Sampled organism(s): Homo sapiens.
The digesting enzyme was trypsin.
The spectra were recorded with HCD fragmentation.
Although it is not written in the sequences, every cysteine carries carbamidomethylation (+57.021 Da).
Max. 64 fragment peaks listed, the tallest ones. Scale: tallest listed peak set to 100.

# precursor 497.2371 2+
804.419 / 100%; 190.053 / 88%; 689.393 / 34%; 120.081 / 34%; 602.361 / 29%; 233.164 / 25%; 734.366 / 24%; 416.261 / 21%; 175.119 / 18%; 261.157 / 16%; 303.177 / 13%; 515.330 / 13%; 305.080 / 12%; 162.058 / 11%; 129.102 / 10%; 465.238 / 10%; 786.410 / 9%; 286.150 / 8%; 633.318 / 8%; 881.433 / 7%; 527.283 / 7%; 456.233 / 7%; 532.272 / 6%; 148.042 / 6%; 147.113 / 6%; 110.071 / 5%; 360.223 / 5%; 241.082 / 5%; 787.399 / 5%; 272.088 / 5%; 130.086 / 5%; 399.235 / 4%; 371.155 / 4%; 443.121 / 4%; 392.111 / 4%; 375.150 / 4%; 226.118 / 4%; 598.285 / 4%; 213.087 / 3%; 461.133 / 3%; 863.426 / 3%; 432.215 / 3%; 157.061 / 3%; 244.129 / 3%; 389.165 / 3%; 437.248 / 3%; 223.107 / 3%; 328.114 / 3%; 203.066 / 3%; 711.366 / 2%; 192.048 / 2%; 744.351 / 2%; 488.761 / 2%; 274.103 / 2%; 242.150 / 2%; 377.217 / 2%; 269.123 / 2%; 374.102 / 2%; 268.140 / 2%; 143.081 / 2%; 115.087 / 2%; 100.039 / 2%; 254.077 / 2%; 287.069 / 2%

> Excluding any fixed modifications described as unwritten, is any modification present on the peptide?
Yes, it is modified: acetylation on the N-terminus and oxidation on M1.

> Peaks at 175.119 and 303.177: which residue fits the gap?
The spacing comes out at 128.058. That corresponds to glutamine (Q), residue mass 128.059.

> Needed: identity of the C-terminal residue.
Arginine, i.e. R.

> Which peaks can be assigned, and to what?
175.119 → y1 +R
303.177 → y2 +Q
416.261 → y3 +I
515.330 → y4 +V
602.361 → y5 +S
689.393 → y6 +S
804.419 → y7 +D
190.053 → b1 +[Acetyl]-M[Oxidation]
305.080 → b2 +D
392.111 → b3 +S
286.150 → y2-NH3
399.235 → y3-NH3
786.410 → y7-H2O
787.399 → y7-NH3
241.082 → b2-CH4SO
287.069 → b2-H2O
328.114 → b3-CH4SO
374.102 → b3-H2O
461.133 → b4-H2O
162.058 → a1
465.238 → prec-CH4SO^2
203.066 → DS internal
242.150 → IQ internal
389.165 → DSSV internal

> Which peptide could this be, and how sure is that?
[Acetyl]-M[Oxidation]DSSVIQR (0.99)

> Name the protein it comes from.
Kynurenine 3-monooxygenase (KMO, O15229), residues 1 to 8.

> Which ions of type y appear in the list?
y1, y2, y3, y4, y5, y6 and y7.